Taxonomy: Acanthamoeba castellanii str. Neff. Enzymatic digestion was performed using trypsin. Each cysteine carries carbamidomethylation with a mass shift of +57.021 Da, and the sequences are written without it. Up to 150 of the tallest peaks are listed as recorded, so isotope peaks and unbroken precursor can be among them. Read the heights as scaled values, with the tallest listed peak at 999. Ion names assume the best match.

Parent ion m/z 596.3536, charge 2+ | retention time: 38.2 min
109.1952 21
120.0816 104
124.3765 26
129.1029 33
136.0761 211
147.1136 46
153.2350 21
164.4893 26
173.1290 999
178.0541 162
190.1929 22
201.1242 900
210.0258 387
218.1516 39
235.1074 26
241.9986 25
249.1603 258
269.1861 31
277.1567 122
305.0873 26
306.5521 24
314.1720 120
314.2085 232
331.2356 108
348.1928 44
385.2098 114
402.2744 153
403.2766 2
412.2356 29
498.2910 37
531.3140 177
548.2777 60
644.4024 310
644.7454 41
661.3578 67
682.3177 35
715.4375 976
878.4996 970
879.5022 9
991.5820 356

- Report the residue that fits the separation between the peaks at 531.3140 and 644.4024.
  The gap is 113.0884, which matches leucine or isoleucine (L/I), residue mass 113.0841.

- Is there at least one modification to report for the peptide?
  The answer is no.

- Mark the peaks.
  y1-H2O+ = 129.1029, imm(Y) = 136.0761, y1+ = 147.1136, a2+ = 173.1290, b2+ = 201.1242, y2+ = 218.1516, internal YA = 235.1074, internal LY-CO = 249.1603, internal LY = 277.1567, internal AIE = 314.1720, b3+ = 314.2085, y3+ = 331.2356, internal LYA = 348.1928, internal AIEA = 385.2098, y4+ = 402.2744, y4+ 13C = 403.2766, y5+ = 531.3140, y6+ = 644.4024, y7+ = 715.4375, y8+ = 878.4996, y8+ 13C = 879.5022, y9+ = 991.5820

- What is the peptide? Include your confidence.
  SLLYAIEALAK [confident, 99%]

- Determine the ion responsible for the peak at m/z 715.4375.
  Ion y7+ is the peak at m/z 715.4375: the last 7 residues (AIEALAK), charge 1+.

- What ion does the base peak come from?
  Assignment for m/z 173.1290: a2+, i.e. the first 2 residues (SL), charge 1+, minus CO.